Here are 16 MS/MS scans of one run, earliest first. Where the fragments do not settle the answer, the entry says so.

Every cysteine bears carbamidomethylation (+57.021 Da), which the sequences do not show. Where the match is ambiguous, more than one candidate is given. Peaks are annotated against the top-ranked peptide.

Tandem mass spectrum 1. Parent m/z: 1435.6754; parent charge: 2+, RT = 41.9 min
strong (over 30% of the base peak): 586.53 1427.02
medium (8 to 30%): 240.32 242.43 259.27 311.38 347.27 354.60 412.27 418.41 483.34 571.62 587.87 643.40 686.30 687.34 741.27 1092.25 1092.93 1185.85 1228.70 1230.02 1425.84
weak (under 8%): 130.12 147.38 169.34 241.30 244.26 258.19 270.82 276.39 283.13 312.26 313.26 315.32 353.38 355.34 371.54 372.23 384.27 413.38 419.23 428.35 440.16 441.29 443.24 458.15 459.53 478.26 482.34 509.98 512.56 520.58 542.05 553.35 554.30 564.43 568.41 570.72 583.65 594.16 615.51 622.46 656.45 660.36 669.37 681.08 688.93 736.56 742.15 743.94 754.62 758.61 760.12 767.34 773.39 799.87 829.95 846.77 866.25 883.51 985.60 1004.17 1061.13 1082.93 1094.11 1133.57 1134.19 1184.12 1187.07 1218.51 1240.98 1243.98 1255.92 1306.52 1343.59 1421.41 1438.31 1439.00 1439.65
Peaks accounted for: 147.38 is y1 +K, 276.39 is y2 +E, 347.27 is y3 +A, 418.41 is y4 +A, 586.53 is y6 +PA, 687.34 is y7 +T, 758.61 is y8 +A, 1228.70 is y14, 1092.93 is y24^2, 1185.85 is y26^2 +AN(deam), 259.27 is b2 +EE, 372.23 is b3 +L, 571.62 is b5 +QA, 686.30 is b6 +N(deam), 1092.25 is b23^2, 258.19 is y2-H2O, 568.41 is y6-H2O, 482.34 is b4-H2O, 483.34 is b4-NH3, 553.35 is b5-H2O, 554.30 is b5-NH3, 883.51 is b9-H2O, 419.23 is y4 isotope
Proposed sequence: EELQAN(deam)GSAPAADKEEPASGSAATPAAAEK isolated at M+1
Probability correct: 90%
Backbone bonds with an ion: 13 of 29
Measured neutral mass: 2869.336 Da (M+1 peak)
Residues the ladder does not order: G7-E16, P17-A22, P25-A26

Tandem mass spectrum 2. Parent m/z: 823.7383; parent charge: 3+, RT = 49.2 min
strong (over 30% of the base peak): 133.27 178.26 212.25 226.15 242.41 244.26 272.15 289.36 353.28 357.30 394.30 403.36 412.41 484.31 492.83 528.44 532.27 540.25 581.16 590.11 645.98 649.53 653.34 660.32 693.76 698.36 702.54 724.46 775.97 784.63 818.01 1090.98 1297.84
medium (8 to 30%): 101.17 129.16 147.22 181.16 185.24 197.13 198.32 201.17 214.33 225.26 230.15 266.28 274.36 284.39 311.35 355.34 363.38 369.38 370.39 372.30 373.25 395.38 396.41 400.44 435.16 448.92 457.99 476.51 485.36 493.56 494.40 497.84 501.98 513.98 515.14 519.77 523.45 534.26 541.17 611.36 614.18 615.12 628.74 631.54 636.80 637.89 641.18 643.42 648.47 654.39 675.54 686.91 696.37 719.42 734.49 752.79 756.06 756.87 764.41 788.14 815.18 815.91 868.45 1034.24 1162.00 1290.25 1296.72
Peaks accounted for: 147.22 is y1 +K, 284.39 is y2 +H, 412.41 is y3 +Q, 540.25 is y4 +Q, 653.34 is y5 +I, 868.45 is y7 +SQ, 1296.72 is y11, 698.36 is y12^2 +V, 784.63 is y14^2 +TA, 1090.98 is y19^2, 289.36 is b2 +CQ, 403.36 is b3 +N, 532.27 is b4 +E, 660.32 is b5 +Q, 1162.00 is b20^2, 129.16 is y1-H2O, 266.28 is y2-H2O, 394.30 is y3-H2O, 133.27 is a1, 523.45 is y14^3 or y4-NH3, 541.17 is y4 isotope, 654.39 is y5 isotope
Proposed sequence: CQNEQLQTAVTQQASQIQQHK isolated at M+1
Probability correct: 85%
Backbone bonds with an ion: 13 of 20
Measured neutral mass: 2468.193 Da (M+1 peak)
Residues the ladder does not order: C1-Q2, L6-Q7, T8-A9, T11-A14, S15-Q16

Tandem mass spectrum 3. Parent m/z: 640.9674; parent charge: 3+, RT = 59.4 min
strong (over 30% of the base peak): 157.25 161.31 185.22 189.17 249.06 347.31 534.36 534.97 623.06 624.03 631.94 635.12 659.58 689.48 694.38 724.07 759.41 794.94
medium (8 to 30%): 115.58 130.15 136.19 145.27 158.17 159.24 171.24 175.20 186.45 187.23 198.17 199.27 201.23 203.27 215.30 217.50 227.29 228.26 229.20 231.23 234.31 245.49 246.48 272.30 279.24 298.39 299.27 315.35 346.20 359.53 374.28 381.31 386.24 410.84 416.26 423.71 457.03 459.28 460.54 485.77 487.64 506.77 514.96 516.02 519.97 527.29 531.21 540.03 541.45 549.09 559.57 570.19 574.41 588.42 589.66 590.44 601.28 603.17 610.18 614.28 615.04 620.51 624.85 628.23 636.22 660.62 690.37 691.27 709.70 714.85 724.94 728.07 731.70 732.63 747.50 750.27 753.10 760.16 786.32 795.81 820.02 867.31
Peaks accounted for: 175.20 is y1 +R, 416.26 is y3 +LQ, 531.21 is y4 +D, 724.07 is y12^2, 759.41 is y13^2 +A, 794.94 is y14^2 +A, 189.17 is b2 +TS, 631.94 is b13^2, 157.25 is y1-H2O, 386.24 is b5-H2O, 623.06 is b13-H2O^2, 161.31 is a2, 659.58 is y11^2 or y5, 635.12 is prec-H2O^3
Proposed sequence: TSGSAAEAFAHTMQDLQR
Probability correct: 99%
Mass error: +0.4 ppm
Backbone bonds with an ion: 8 of 17
Measured neutral mass: 1919.880 Da
Residues the ladder does not order: T1-S2, G3-S4, E7-M13, L16-Q17

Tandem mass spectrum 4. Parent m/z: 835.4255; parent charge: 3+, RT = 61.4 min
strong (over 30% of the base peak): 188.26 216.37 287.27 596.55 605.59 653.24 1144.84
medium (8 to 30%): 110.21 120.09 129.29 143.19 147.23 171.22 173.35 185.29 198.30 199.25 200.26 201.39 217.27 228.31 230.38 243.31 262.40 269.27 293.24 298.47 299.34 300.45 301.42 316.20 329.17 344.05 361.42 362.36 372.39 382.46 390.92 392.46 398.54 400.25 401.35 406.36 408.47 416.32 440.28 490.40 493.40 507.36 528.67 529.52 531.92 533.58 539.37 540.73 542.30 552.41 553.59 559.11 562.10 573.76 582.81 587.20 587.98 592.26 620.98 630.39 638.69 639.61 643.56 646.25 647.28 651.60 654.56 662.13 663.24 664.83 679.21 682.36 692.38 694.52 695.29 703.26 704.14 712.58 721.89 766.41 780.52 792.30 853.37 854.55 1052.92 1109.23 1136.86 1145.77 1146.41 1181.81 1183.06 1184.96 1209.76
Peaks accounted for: 147.23 is y1 +K, 262.40 is y2 +D, 361.42 is y3 +V, 490.40 is y4 +E, 766.41 is y6 +IY, 1181.81 is y10, 1052.92 is y18^2, 1109.23 is y19^2 +L, 1144.84 is y20^2 +A, 216.37 is b2 +NT, 287.27 is b3 +A, 400.25 is b4 +L, 529.52 is b5 +E, 630.39 is b6 +T, 562.10 is b10^2, 1209.76 is b11 +S, 605.59 is b11^2, 662.13 is b12^2 +I, 712.58 is b13^2 +T, 129.29 is y1-H2O, 269.27 is b3-H2O, 596.55 is b11-H2O^2, 188.26 is a2, 653.24 is y5 or b12-H2O^2, 110.21 is immonium H
Proposed sequence: NTALETLHQNSITQVSIYEVDK isolated at M+1
Probability correct: 60%
Lower-ranked matches: NTALETLHQN(deam)SITQVSIYEVDK 15%; NTALETLHQ(deam)NSITQVSIYEVDK 5%; NTALETLHQNSITQ(deam)VSIYEVDK 5%
Measured neutral mass: 2503.255 Da (M+1 peak)

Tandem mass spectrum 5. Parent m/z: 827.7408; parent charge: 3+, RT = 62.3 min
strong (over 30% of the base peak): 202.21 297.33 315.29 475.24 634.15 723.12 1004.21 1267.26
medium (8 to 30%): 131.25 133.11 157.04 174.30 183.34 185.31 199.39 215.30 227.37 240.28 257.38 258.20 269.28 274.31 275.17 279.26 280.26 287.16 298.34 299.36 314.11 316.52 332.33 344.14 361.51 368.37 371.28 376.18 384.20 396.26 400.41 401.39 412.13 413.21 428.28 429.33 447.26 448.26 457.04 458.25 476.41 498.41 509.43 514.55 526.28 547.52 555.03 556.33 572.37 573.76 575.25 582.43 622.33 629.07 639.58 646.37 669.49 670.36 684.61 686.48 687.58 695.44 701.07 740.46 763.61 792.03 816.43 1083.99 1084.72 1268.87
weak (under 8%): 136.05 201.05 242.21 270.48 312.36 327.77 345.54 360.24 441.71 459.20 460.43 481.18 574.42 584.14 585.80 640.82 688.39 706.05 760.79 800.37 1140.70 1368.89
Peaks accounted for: 816.43 is y6, 585.80 is y9^2 +LLQ, 1368.89 is y11 +TP, 1004.21 is y18^2, 723.12 is y19^3 +C, 1140.70 is y20^2 +L, 202.21 is b2 +NS, 315.29 is b3 +L, 475.24 is b4 +C, 297.33 is b3-H2O, 447.26 is a4, 572.37 is y4 or b5, 476.41 is b4 isotope
Proposed sequence: NSLCPSGGNILTPLLQQ(deam)DCHQK
Probability correct: 70%
Lower-ranked matches: NSLCPSGGNILTPLLQ(deam)QDCHQK 10%; NSLCPSGGNILTPLLQQDCHQ(deam)K 5%
The site of the modification is ambiguous.
Measured neutral mass: 2480.201 Da

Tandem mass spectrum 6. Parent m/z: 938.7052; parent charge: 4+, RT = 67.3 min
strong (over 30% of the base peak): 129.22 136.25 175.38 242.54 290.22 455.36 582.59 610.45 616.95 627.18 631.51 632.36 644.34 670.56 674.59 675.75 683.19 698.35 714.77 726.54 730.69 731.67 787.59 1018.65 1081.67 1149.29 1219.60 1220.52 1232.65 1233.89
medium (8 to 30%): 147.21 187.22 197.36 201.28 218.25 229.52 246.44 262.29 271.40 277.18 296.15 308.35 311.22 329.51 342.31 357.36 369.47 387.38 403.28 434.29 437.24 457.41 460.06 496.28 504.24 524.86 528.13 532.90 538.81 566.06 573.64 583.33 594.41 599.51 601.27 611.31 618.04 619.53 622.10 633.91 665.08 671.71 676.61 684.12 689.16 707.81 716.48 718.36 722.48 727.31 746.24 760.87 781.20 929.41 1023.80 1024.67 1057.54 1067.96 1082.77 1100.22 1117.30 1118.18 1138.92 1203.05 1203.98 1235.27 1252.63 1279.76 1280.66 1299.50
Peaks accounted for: 175.38 is y1 +R, 290.22 is y2 +D, 403.28 is y3 +I, 631.51 is y5 +ID, 730.69 is y6 +V, 1219.60 is y11, 610.45 is y11^2, 674.59 is y12^2 +K, 1149.29 is y29^3, 1232.65 is y31^3 +SY, 308.35 is b3 +GSY, 455.36 is b4 +M(ox), 599.51 is b10^2, 437.24 is b4-H2O, 633.91 is b11-H3PO4^2, 683.19 is b11^2 or b6, 136.25 is immonium Y, 731.67 is y6 isotope, 1220.52 is y11 isotope
Proposed sequence: GSYM(ox)EVEDNRS(ph)QVETEDLILKPGVVHVIDIDR
Probability correct: 50%
Lower-ranked matches: GSYM(ox)EVEDNRSQVET(ph)EDLILKPGVVHVIDIDR 25%; GS(ph)YM(ox)EVEDNRSQVETEDLILKPGVVHVIDIDR 10%
The site of the modification is ambiguous.
Measured neutral mass: 3750.792 Da

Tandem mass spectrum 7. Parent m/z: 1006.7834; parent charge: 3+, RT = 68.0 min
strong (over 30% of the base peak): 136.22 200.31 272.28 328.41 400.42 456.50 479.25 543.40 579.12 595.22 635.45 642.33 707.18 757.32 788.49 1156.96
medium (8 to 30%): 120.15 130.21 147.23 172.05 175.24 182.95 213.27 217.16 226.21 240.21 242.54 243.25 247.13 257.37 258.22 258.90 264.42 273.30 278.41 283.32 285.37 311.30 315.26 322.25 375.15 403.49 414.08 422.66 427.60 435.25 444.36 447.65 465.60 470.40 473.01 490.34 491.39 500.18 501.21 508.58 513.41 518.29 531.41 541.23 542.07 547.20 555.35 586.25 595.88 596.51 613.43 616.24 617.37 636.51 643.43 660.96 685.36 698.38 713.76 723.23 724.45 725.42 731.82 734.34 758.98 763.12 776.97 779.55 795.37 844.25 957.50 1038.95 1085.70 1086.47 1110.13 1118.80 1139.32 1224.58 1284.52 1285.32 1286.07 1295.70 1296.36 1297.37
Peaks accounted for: 175.24 is y1 +R, 322.25 is y2 +M(ox), 595.22 is y4 +SW, 724.45 is y5 +E, 795.37 is y6 +A, 1224.58 is y10, 1295.70 is y11 +A, 285.37 is b2 +RQ, 400.42 is b3 +D, 513.41 is b4 +L, 642.33 is b5 +E, 757.32 is b6 +D, 844.25 is b7 +S, 422.66 is b7^2, 957.50 is b8 +L, 479.25 is b8^2, 1085.70 is b9 +Q, 543.40 is b9^2, 579.12 is b10^2 +A, 1284.52 is b11 +Q, 707.18 is b12^2 +Q, 788.49 is b13^2 +Y, 257.37 is b4^2 or a2, 120.15 is immonium F, 136.22 is immonium Y, 1285.32 is b11 isotope
Proposed sequence: RQDLEDSLQAQQYFADANEAESWM(ox)R isolated at M+1
Probability correct: 80%
Measured neutral mass: 3017.328 Da (M+1 peak)

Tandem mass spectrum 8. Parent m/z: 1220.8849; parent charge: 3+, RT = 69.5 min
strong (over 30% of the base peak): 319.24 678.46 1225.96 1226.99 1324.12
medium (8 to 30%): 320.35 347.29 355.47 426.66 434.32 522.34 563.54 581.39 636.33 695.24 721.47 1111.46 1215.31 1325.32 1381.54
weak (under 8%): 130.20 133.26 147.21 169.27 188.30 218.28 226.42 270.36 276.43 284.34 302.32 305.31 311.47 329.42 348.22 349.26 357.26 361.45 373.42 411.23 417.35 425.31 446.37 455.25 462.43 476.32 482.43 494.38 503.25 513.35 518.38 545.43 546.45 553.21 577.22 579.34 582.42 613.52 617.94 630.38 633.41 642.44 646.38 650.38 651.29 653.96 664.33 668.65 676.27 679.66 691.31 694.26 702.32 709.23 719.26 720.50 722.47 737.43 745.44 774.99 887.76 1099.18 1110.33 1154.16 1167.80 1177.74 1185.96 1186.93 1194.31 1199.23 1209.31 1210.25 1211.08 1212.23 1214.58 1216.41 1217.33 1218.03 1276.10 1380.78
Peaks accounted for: 147.21 is y1 +K, 218.28 is y2 +A, 349.26 is y3 +M, 462.43 is y4 +L, 563.54 is y5 +T, 721.47 is y7 +GT, 1177.74 is y23^2, 1225.96 is y24^2 +P, 1324.12 is y26^2 +PV, 1381.54 is y27^2 +N, 347.29 is b2 +CW, 434.32 is b3 +S, 636.33 is b5 +SD, 737.43 is b6 +T, 1111.46 is b9 +YNP, 545.43 is y5-H2O, 133.26 is a1, 319.24 is a2, 1215.31 is prec-H2O^3, 722.47 is y7 isotope
Proposed sequence: CWSSDTYNPVPGVMHGVPSSN(deam)NYQGGFGTTLMAK
Probability correct: 35%
Lower-ranked matches: CWSSDTYNPVPGVMHGVPSSNNYQGGFGTTLMAK isolated at M+1 25%; CWSSDTYNPVPGVMHGVPSSNN(deam)YQGGFGTTLMAK 20%; CWSSDTYNPVPGVMHGVPSSNNYQ(deam)GGFGTTLMAK 10%
Measured neutral mass: 3659.633 Da

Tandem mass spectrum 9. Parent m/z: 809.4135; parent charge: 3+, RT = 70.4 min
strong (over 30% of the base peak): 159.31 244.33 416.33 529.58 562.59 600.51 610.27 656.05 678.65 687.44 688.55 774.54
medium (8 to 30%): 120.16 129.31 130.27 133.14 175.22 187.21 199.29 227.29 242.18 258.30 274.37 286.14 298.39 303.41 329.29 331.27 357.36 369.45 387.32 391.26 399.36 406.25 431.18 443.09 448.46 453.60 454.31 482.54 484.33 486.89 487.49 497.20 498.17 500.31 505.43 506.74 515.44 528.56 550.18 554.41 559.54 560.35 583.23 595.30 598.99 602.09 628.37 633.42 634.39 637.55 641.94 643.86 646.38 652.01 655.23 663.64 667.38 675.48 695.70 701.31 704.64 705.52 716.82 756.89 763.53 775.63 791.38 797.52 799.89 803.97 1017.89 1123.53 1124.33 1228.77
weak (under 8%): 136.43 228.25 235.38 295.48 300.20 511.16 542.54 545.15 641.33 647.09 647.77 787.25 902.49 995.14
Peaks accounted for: 175.22 is y1 +R, 303.41 is y2 +Q, 416.33 is y3 +L, 529.58 is y4 +L, 600.51 is y5 +A, 687.44 is y6 +S, 774.54 is y7 +S, 902.49 is y8 +Q, 652.01 is y11^2 +WVD, 227.29 is b2 +IL, 1123.53 is b10, 562.59 is b10^2, 399.36 is y3-NH3, 199.29 is a2, 159.31 is immonium W, 688.55 is y6 isotope, 775.63 is y7 isotope
Proposed sequence: ILNAHMDSLQWVDQSSALLQR isolated at M+1
Probability correct: 85%
Backbone bonds with an ion: 10 of 20
Measured neutral mass: 2425.219 Da (M+1 peak)
Residues the ladder does not order: N3-Q10, W11-D13

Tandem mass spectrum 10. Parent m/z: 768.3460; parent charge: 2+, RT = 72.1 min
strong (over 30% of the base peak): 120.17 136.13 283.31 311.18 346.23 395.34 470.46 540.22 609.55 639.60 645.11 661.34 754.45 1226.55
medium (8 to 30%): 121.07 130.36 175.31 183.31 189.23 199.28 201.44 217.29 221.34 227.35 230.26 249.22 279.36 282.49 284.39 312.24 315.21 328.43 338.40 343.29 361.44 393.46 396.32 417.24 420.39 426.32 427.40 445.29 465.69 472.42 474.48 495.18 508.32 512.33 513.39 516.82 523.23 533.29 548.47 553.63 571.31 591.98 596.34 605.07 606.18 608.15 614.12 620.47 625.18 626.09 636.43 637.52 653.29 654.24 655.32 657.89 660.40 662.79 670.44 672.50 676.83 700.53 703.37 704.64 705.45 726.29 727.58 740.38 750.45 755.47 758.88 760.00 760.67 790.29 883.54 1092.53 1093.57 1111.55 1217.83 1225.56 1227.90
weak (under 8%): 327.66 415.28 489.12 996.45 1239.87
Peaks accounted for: 175.31 is y1 +R, 338.40 is y2 +Y, 395.34 is y3 +G, 508.32 is y4 +I, 639.60 is y5 +M, 754.45 is y6 +D, 883.54 is y7 +E, 996.45 is y8 +I, 1225.56 is y10 +DN, 311.18 is b2 +FY, 426.32 is b3 +D, 540.22 is b4 +N, 653.29 is b5 +I, 1093.57 is y9-NH3, 523.23 is b4-NH3, 636.43 is b5-NH3, 283.31 is a2, 512.33 is a4, 136.13 is immonium Y, 396.32 is y3 isotope, 654.24 is b5 isotope, 755.47 is y6 isotope
Proposed sequence: FYDNIEDMIGYR
Probability correct: 99%
Mass error: +0.8 ppm
Backbone bonds with an ion: 10 of 11
Measured neutral mass: 1534.677 Da
Residues the ladder does not order: F1-Y2

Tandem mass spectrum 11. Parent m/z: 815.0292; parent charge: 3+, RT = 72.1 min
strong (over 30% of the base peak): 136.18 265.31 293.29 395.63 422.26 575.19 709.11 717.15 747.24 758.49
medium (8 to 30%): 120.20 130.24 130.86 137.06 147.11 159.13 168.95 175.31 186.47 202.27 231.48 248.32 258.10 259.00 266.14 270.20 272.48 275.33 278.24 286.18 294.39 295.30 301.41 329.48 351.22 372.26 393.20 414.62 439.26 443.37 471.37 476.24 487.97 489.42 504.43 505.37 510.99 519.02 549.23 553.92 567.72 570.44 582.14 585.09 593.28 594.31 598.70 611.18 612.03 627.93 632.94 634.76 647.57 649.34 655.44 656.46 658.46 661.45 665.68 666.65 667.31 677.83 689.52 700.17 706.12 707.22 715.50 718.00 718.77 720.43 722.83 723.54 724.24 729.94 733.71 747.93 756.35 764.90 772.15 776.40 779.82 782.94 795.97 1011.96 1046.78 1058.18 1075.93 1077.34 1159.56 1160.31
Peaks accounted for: 147.11 is y1 +K, 717.15 is y6, 722.83 is y12^2, 422.26 is b3 +YEE, 585.09 is b4 +Y, 700.17 is b5 +D, 265.31 is a2, 293.29 is b2 or b4^2, 136.18 is immonium Y, 159.13 is immonium W, 718.00 is y6 isotope
Proposed sequence: YEEYDNAIITMMNHPTDAWK isolated at M+1
Probability correct: 50%
Lower-ranked matches: YEEYDNAIITMMN(deam)HPTDAWK 25%; YEEYDN(deam)AIITMMNHPTDAWK 5%
Measured neutral mass: 2442.066 Da (M+1 peak)

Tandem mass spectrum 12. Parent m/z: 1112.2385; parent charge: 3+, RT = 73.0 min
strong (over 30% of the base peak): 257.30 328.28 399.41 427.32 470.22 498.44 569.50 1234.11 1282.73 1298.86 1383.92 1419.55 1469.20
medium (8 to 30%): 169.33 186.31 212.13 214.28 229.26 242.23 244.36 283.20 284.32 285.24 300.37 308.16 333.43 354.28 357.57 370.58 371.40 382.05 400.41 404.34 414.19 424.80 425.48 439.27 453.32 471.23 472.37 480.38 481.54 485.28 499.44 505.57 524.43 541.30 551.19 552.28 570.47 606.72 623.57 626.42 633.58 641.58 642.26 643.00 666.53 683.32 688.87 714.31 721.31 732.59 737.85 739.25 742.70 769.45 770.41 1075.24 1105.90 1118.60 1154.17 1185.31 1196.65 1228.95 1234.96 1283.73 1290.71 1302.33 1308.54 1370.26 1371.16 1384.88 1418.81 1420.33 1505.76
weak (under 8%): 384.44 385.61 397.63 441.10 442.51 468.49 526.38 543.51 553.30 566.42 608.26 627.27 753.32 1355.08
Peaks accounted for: none
Proposed sequence: no reliable match
Measured neutral mass: 3333.694 Da

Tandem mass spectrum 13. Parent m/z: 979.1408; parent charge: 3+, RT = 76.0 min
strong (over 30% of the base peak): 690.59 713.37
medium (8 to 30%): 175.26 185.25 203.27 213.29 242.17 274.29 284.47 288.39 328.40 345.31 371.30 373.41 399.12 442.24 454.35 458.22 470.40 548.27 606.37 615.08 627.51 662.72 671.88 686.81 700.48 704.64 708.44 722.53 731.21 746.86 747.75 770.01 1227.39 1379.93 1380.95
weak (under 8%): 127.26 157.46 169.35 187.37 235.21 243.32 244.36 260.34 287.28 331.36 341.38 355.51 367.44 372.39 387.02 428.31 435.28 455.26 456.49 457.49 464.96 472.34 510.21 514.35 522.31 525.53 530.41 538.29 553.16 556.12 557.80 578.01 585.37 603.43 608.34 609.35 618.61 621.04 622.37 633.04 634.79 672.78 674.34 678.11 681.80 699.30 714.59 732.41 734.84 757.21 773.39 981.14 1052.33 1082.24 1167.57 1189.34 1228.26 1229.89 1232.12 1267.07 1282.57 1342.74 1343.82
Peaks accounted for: 175.26 is y1 +R, 288.39 is y2 +L, 708.44 is y5 +CLF, 746.86 is y13^2, 1189.34 is y21^2, 203.27 is b2 +AM, 274.29 is b3 +A, 345.31 is b4 +A, 1342.74 is b13, 671.88 is b13^2, 722.53 is b14^2 +T, 185.25 is b2-H2O, 713.37 is b14-H2O^2, 770.01 is b15-H2O^2, 690.59 is y12^2 or y5-H2O, 1343.82 is b13 isotope
Proposed sequence: AMAALTDHPYASLTLPDDAASDCLFLR
Probability correct: 99%
Mass error: +3.9 ppm
Backbone bonds with an ion: 9 of 26
Measured neutral mass: 2934.401 Da
Residues the ladder does not order: A1-M2, L5-T6, D7-L13, L15-D22, C23-F25

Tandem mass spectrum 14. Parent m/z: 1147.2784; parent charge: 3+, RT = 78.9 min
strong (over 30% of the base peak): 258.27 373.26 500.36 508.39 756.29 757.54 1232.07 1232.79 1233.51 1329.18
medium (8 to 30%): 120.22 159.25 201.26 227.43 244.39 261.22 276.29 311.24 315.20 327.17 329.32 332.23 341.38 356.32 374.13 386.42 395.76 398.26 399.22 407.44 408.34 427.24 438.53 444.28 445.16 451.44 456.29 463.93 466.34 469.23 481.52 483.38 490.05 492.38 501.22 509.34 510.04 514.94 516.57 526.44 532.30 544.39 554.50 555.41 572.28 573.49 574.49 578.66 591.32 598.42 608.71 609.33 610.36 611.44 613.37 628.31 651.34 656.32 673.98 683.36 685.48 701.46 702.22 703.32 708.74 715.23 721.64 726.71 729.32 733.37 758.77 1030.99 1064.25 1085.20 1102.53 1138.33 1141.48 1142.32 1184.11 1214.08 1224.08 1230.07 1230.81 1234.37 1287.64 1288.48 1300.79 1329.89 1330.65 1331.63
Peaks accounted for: 500.36 is y4, 628.31 is y5 +K, 729.32 is y6 +T, 1300.79 is y12, 756.29 is y14^2 +PI, 1085.20 is y20^2, 1184.11 is y22^2 +PT, 1232.79 is y23^2 +P, 508.39 is b5, 733.37 is b8 +PGA, 1141.48 is prec-H2O^3, 120.22 is immonium F, 501.22 is y4 isotope
Proposed sequence: YSVTGPGADQPPTGIFIIN(deam)PISGQLSVTKPLDR
Probability correct: 60%
Lower-ranked matches: YSVTGPGADQPPTGIFIINPISGQ(deam)LSVTKPLDR 10%
The site of the modification is ambiguous.
Measured neutral mass: 3438.813 Da

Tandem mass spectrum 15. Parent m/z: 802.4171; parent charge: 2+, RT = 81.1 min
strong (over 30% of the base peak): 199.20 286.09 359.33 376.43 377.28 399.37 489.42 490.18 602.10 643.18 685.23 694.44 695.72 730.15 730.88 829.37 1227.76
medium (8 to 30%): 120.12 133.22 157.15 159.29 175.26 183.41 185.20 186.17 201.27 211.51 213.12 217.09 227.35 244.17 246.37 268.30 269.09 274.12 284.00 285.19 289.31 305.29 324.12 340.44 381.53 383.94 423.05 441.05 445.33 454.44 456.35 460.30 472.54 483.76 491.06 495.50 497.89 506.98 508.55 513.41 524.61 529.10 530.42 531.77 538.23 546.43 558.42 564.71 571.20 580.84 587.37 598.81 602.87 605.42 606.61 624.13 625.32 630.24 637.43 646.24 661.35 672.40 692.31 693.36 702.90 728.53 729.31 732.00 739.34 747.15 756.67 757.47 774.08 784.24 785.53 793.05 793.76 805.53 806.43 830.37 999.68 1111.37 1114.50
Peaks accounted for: 175.26 is y1 +R, 289.31 is y2 +N, 376.43 is y3 +S, 489.42 is y4 +L, 829.37 is y7 +VQL, 999.68 is y9 +GL, 1227.76 is y11 +LN(deam), 694.44 is y12^2 +C, 217.09 is b2 +DT, 605.42 is b5 +CLN(deam), 157.15 is y1-H2O, 199.20 is b2-H2O, 587.37 is b5-H2O, 757.47 is b7-H2O, 359.33 is b3-H2O or y3-NH3, 793.76 is prec-H2O^2, 830.37 is y7 isotope
Proposed sequence: DTCLN(deam)GLVQLLSNR
Probability correct: 50%
Lower-ranked matches: DTCLNGLVQLLSNR isolated at M+1 40%
A deamidated peptide is hard to tell from a heavier isotope of the unmodified one.
Measured neutral mass: 1602.820 Da

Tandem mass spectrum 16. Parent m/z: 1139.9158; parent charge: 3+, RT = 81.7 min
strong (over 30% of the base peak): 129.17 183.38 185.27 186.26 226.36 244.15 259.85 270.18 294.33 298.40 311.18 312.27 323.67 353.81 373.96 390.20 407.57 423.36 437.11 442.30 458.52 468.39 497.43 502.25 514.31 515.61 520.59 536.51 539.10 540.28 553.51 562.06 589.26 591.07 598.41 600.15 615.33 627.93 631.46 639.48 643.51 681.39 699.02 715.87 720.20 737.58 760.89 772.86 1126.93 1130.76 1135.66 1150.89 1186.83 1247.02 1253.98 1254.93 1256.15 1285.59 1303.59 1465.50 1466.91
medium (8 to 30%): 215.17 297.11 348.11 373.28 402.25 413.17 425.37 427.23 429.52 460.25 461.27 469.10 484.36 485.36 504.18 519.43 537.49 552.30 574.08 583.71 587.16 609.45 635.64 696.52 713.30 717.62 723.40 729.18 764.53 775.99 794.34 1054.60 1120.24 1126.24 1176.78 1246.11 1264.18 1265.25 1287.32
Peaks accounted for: 502.25 is y4, 631.46 is y5 +E, 185.27 is b2 +LA, 298.40 is b3 +L, 609.45 is b12^2, 129.17 is y1-H2O, 484.36 is y4-H2O, 373.28 is y3 or y6^2
Proposed sequence: LALYTACGGVNPQQCLPITLDVGTENEELLK isolated at M+1
Probability correct: 80%
Measured neutral mass: 3416.726 Da (M+1 peak)

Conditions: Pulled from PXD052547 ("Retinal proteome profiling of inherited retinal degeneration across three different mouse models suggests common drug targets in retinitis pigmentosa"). Source species: Mus musculus. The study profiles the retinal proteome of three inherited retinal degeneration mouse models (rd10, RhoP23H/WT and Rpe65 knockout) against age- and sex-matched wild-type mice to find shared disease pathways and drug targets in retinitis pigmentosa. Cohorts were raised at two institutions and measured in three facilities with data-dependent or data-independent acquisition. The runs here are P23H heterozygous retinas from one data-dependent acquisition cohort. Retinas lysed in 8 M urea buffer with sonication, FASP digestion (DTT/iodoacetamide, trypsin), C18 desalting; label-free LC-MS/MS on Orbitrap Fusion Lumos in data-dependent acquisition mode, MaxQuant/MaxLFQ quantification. Sample conditions: material: retina; genotype: RhoP23H/WT heterozygous; health: retinitis pigmentosa model (autosomal dominant). Enzyme used for proteolysis: trypsin. Fragment spectra were generated by HCD and measured on Orbitrap Fusion Lumos. Fragments were measured at unit resolution, so match them within 0.5 m/z.